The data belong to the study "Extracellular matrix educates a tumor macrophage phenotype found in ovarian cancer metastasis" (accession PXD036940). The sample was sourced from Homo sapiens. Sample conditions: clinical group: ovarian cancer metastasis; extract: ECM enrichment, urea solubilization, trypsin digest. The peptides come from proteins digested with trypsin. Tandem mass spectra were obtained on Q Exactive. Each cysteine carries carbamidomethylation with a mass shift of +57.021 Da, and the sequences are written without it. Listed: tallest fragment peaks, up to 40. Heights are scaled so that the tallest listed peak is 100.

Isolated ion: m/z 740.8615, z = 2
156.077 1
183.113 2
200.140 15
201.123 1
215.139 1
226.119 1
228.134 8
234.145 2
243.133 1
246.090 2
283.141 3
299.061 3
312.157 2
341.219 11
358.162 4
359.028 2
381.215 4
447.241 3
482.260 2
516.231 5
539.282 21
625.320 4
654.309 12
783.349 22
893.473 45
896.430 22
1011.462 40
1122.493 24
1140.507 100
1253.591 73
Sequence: NLIEDIEDGTFSK, probability 99%
Modified residues: none; Elemental formula: C64H101N15O25; Mass error: -0.6 ppm; Matched intensity: 83%; Protein: Mimecan (OGN, P20774); Residues: 153-165; Measured neutral mass: 1479.708 Da; Specificity: one end was not made by the enzyme; Order not shown by the fragments: N1-L2, S12-K13
Assignments:
156.077 1 unknown
183.113 2 unknown
200.140 15 a2
201.123 1 unknown
215.139 1 internal IE-CO
226.119 1 unknown
228.134 8 b2
234.145 2 y2
243.133 1 internal IE
246.090 2 unknown
283.141 3 unknown
299.061 3 unknown
312.157 2 unknown
341.219 11 b3
358.162 4 internal IED
359.028 2 unknown
381.215 4 y3
447.241 3 unknown
482.260 2 y4
516.231 5 unknown
539.282 21 y5
625.320 4 unknown
654.309 12 y6
783.349 22 y7
893.473 45 unknown
896.430 22 y8
1011.462 40 y9
1122.493 24 y10-H2O
1140.507 100 y10
1253.591 73 y11